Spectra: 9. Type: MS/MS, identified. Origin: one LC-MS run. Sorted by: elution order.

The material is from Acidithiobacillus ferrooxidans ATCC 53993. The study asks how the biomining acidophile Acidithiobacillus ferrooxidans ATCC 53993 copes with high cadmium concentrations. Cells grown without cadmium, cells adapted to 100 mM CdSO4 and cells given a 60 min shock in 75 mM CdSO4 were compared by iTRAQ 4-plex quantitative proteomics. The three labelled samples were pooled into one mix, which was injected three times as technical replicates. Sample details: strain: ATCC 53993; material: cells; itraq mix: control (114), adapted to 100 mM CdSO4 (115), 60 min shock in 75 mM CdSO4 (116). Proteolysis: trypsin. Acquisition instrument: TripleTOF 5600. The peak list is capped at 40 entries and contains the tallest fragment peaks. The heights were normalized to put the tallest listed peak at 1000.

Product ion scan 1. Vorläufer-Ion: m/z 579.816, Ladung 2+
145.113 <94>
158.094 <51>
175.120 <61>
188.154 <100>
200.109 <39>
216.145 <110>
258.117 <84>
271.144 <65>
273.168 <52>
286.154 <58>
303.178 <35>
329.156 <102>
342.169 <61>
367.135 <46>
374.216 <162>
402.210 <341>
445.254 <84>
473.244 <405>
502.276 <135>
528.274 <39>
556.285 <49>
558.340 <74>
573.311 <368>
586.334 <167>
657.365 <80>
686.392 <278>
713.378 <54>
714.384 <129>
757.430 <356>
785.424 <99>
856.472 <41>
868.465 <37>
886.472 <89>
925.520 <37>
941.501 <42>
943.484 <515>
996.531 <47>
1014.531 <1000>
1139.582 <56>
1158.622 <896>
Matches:
#1 (+144.10)-AGEAIAGAAAGR - 99%
Labelled peaks:
| m/z | ion |
|---|---|
| 158.094 | y1-NH3 |
| 175.120 | y1 |
| 188.154 | a1 |
| 216.145 | b1 |
| 273.168 | b2 |
| 286.154 | y3-NH3 |
| 303.178 | y3 |
| 374.216 | y4 |
| 402.210 | b3 |
| 445.254 | y5 |
| 473.244 | b4 |
| 502.276 | y6 |
| 556.285 | y7-NH3 |
| 558.340 | a5 |
| 573.311 | y7 |
| 586.334 | b5 |
| 657.365 | b6 |
| 686.392 | y8 |
| 714.384 | b7 |
| 757.430 | y9 |
| 785.424 | b8 |
| 856.472 | b9 |
| 868.465 | y10-H2O |
| 886.472 | y10 |
| 943.484 | y11 |

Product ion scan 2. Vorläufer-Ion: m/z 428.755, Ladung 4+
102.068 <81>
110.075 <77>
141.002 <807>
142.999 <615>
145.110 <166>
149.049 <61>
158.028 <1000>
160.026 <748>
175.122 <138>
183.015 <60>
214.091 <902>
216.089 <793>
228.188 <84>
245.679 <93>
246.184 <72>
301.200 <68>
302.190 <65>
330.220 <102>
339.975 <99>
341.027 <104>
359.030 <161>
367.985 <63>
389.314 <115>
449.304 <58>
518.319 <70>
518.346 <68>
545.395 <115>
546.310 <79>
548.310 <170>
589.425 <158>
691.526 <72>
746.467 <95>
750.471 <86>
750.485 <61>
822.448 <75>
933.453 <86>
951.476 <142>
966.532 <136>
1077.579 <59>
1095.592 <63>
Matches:
#1 (+144.10)-K(+144.10)TVESEGK(+144.10)FVR - 90%
Labelled peaks:
| m/z | ion |
|---|---|
| 145.110 | intact tag |
| 175.122 | y1 |
| 389.314 | a1 |
| 518.346 | b2 |
| 548.310 | y8(2+) |
| 589.425 | a3 |
| 746.467 | b4 |
| 750.471 | y5 |
| 966.532 | y7 |
| 1077.579 | y8-H2O |
| 1095.592 | y8 |

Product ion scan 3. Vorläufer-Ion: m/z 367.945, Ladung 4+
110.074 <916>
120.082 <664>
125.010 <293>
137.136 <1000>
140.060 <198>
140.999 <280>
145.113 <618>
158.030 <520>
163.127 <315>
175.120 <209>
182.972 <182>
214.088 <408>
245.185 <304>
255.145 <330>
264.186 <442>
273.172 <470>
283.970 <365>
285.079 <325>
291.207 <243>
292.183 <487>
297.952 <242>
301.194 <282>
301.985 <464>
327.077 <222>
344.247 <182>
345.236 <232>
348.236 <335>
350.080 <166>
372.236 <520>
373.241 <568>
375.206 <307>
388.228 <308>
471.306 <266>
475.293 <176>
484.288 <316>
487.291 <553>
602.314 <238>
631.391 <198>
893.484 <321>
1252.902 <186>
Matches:
#1 (+144.10)-FM(+15.99)HFDK(+144.10)SPR - 95%
Labelled peaks:
| m/z | ion |
|---|---|
| 110.074 | immonium H |
| 120.082 | immonium F |
| 175.120 | y1 |
| 255.145 | y2-NH3 |
| 264.186 | a1 |
| 292.183 | b1 |
| 631.391 | y4 |
| 893.484 | y6 |

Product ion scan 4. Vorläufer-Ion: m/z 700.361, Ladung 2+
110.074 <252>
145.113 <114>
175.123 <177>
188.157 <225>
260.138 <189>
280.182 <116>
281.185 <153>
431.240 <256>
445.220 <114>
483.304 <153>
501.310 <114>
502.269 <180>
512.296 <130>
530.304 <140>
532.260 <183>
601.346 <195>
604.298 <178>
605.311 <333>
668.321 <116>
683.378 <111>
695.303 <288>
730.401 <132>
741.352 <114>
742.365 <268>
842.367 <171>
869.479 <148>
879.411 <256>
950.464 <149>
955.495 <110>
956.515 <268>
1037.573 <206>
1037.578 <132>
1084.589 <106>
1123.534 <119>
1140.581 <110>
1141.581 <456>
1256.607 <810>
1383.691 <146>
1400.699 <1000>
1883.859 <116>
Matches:
#1 (+144.10)-DGQSYFVQGVR - 90%
Labelled peaks:
| m/z | ion |
|---|---|
| 260.138 | b1 |
| 445.220 | b3 |
| 695.303 | b5 |
| 842.367 | b6 |
| 955.495 | y8 |
| 1123.534 | y10-NH3 |
| 1140.581 | y10 |

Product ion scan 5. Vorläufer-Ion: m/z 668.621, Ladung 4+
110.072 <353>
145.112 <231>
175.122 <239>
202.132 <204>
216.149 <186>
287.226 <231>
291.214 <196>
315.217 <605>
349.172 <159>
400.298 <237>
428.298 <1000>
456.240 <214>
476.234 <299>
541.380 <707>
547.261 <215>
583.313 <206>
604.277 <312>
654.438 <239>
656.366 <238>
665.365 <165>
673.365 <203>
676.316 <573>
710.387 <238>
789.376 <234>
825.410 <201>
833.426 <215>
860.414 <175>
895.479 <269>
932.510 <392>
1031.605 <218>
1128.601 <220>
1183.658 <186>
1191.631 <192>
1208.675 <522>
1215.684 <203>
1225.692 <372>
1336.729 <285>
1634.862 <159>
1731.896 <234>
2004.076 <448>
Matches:
#1 (+144.10)-GLILLTQGPSQGHPGGTNRLEIIR - 90%
Labelled peaks:
| m/z | ion |
|---|---|
| 110.072 | immonium H |
| 175.122 | y1 |
| 202.132 | b1 |
| 315.217 | b2 |
| 400.298 | a3 |
| 428.298 | b3 |
| 541.380 | b4 |
| 604.277 | int(PSQGHP) |
| 673.365 | y19(3+) |
| 710.387 | y13(2+) |
| 1183.658 | b22-H2O(2+) |
| 1208.675 | y11-NH3 |
| 1225.692 | y11 |
| 1634.862 | y15 |
| 1731.896 | y16 |

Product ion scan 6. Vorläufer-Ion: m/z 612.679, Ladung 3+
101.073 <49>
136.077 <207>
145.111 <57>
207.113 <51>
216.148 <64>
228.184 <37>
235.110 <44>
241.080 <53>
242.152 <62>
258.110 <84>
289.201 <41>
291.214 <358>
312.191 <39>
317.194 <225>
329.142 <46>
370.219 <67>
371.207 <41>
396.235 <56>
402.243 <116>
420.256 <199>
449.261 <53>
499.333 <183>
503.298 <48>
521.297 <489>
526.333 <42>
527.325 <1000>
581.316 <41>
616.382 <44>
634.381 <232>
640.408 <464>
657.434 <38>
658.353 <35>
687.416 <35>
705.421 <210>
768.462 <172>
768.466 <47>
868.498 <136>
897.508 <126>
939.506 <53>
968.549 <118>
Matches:
#1 (+144.10)-ATPLLQEAYALTEK(+144.10) - 99%
Labelled peaks:
| m/z | ion |
|---|---|
| 136.077 | immonium Y |
| 216.148 | b1 |
| 289.201 | a2 |
| 291.214 | y1 |
| 312.191 | int(TPL) |
| 317.194 | b2 |
| 329.142 | int(QEA) |
| 396.235 | b3-H2O |
| 402.243 | y2-H2O |
| 420.256 | y2 |
| 499.333 | a4 |
| 503.298 | y3-H2O |
| 521.297 | y3 |
| 527.325 | b4 |
| 616.382 | y4-H2O |
| 634.381 | y4 |
| 640.408 | b5 |
| 687.416 | y5-H2O |
| 705.421 | y5 |
| 768.466 | b6 |
| 868.498 | y6 |
| 897.508 | b7 |
| 939.506 | y7 |
| 968.549 | b8 |

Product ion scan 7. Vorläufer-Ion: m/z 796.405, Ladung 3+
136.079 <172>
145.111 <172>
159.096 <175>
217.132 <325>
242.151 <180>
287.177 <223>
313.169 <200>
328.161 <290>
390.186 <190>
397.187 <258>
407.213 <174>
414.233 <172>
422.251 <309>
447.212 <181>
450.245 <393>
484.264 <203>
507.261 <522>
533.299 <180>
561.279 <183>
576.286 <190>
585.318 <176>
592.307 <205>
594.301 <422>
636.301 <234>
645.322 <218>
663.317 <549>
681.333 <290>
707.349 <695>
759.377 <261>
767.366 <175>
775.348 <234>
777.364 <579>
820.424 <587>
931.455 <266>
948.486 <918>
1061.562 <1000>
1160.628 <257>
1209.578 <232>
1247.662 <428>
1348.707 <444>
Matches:
#1 (+144.10)-AAYGSSNPFTSVIQLAQTTMR - 99%
Labelled peaks:
| m/z | ion |
|---|---|
| 287.177 | b2 |
| 390.186 | y3-NH3 |
| 407.213 | y3 |
| 414.233 | int(LAQT) |
| 422.251 | a3 |
| 450.245 | b3 |
| 507.261 | b4 |
| 576.286 | b5-H2O |
| 594.301 | b5 |
| 636.301 | y5 |
| 663.317 | b6-H2O |
| 681.333 | b6 |
| 707.349 | y6 |
| 777.364 | b7-H2O |
| 820.424 | y7 |
| 931.455 | y8-NH3 |
| 948.486 | y8 |
| 1061.562 | y9 |
| 1160.628 | y10 |
| 1209.578 | b11-H2O |
| 1247.662 | y11 |
| 1348.707 | y12 |

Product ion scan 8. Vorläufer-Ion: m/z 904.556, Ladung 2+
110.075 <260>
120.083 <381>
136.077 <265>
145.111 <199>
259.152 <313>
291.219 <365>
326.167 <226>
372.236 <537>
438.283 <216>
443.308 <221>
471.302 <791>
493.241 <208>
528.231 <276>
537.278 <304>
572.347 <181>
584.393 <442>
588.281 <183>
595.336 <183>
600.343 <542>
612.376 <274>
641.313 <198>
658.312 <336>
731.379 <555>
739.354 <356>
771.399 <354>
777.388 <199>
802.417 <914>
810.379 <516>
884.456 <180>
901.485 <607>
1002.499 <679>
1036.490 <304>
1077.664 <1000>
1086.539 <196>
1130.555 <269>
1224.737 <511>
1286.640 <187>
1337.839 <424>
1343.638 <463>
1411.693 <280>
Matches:
#1 (+144.10)-NLVLFPGVVLPLGIGR - 90%
Labelled peaks:
| m/z | ion |
|---|---|
| 120.083 | immonium F |
| 259.152 | b1 |
| 372.236 | b2 |
| 443.308 | a3 |
| 471.302 | b3 |
| 584.393 | b4 |
| 612.376 | y6 |
| 1077.664 | y11 |
| 1224.737 | y12 |
| 1337.839 | y13 |

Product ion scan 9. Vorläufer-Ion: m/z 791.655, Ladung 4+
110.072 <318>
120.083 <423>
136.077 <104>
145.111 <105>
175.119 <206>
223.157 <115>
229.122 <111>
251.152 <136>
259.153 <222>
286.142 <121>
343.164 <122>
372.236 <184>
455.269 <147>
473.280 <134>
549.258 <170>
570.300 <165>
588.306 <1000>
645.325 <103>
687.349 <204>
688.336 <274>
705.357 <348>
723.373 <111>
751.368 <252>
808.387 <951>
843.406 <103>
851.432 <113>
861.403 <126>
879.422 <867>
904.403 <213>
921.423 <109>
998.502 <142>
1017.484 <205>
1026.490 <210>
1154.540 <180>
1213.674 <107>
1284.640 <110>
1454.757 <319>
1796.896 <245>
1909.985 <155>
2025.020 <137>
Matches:
#1 (+144.10)-NLTDYGAFIDLGGIDGLLHITDMGWRR - 99%
Labelled peaks:
| m/z | ion |
|---|---|
| 110.072 | immonium H |
| 120.083 | immonium F |
| 136.077 | immonium Y |
| 175.119 | y1 |
| 259.153 | b1 |
| 372.236 | b2 |
| 455.269 | b3-H2O |
| 473.280 | b3 |
| 570.300 | b4-H2O |
| 588.306 | b4 |
| 688.336 | y5-NH3 |
| 705.357 | y5 |
| 723.373 | a5 |
| 751.368 | b5 |
| 808.387 | b6 |
| 851.432 | a7 |
| 861.403 | b7-H2O |
| 879.422 | b7 |
| 904.403 | y7-NH3 |
| 921.423 | y7 |
| 998.502 | a8 |
| 1017.484 | y8-NH3 |
| 1026.490 | b8 |
| 1154.540 | y9-NH3 |
| 1284.640 | y10 |
| 1454.757 | y12 |
| 1796.896 | y16 |
| 1909.985 | y17 |
| 2025.020 | y18 |